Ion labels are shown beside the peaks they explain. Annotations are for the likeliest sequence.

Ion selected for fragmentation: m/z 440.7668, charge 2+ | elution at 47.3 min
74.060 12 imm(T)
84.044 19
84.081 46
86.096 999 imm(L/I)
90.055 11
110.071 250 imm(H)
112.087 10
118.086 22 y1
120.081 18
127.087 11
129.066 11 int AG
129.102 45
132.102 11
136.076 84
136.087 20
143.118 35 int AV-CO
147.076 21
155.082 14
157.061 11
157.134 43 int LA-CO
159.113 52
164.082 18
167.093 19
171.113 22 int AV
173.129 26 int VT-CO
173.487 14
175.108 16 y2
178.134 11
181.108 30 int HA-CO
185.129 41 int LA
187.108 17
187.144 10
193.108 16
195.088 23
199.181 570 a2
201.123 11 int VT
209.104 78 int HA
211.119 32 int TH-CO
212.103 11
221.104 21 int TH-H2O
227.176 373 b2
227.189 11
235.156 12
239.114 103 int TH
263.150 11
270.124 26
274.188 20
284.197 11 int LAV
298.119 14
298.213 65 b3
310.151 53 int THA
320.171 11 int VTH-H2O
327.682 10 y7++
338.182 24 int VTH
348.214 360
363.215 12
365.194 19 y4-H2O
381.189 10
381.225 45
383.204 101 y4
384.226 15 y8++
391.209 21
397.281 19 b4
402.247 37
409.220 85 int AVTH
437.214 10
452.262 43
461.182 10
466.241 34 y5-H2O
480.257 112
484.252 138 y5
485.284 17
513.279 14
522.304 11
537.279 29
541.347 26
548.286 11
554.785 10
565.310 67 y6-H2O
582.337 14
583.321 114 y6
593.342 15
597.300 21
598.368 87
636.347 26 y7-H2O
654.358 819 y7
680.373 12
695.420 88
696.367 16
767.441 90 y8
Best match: LLAVTHAGV
Chance of being right: 99%
Share of listed intensity explained: 73%; Backbone bonds with an ion: 7 of 8; Protein: Nuclear pore complex protein Nup155 (NUP155, O75694); Protein's organism: Homo sapiens; Observed mass: 879.519 Da

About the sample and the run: The analysed material came from Homo sapiens. Recorded for this sample: run type: fraction series; strain: SK-N-MC expressing HLA-A*02:01; material: cells; health: Ewing sarcoma; treatment: interferon gamma; dose: 100 IU/mL; time: 24 h; extract: HLA class I peptides (bb7.2 immunoprecipitation); fraction: 7. Proteolytic digestion was not part of the sample preparation. MS instrument: Orbitrap Fusion | fragmentation: HCD.